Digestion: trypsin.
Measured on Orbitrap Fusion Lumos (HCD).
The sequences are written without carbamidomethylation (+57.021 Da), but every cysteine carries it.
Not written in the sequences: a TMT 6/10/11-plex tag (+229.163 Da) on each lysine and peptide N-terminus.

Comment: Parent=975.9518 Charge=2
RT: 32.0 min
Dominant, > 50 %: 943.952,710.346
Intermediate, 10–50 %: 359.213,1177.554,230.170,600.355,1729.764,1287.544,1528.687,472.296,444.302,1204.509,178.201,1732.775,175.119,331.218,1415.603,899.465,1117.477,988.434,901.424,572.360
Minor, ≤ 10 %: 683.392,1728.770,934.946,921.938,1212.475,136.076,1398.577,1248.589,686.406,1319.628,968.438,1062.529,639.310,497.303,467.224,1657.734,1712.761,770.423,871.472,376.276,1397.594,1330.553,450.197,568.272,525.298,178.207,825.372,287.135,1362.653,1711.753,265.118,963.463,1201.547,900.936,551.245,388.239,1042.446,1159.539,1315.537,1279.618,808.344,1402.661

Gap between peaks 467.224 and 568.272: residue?
The distance between the peaks is 101.048, which fits the residue mass of threonine (T), 101.048.

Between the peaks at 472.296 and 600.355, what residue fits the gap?
The gap is 128.059, which matches glutamine (Q), residue mass 128.059.

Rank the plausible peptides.
1. EIQM(+15.99)SEYDAATYER (confidence 0.99)

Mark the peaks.
* 136.076 = immonium Y
* 175.119 = y1
* 230.170 = whole tag
* 287.135 = y2-NH3
* 331.218 = a1
* 359.213 = b1
* 444.302 = a2
* 450.197 = y3-NH3
* 467.224 = y3
* 472.296 = b2
* 551.245 = y4-NH3
* 568.272 = y4
* 572.360 = a3
* 600.355 = b3
* 639.310 = y5
* 683.392 = b4-CH4SO
* 710.346 = y6
* 770.423 = b5-CH4SO
* 808.344 = y7-NH3
* 825.372 = y7
* 899.465 = b6-CH4SO
* 943.952 = parent-CH4SO++
* 963.463 = b6
* 988.434 = y8
* 1062.529 = b7-CH4SO
* 1117.477 = y9
* 1177.554 = b8-CH4SO
* 1204.509 = y10
* 1248.589 = b9-CH4SO
* 1287.544 = y11-CH4SO
* 1319.628 = b10-CH4SO
* 1415.603 = y12-CH4SO
* 1528.687 = y13-CH4SO

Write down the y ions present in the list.
y1, y3, y4, y5, y6, y7, y8, y9 and y10.

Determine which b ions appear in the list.
b1, b2, b3 and b6.

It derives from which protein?
von Willebrand factor A domain-containing protein 8 (Vwa8, Q8CC88), residues 1629 to 1642.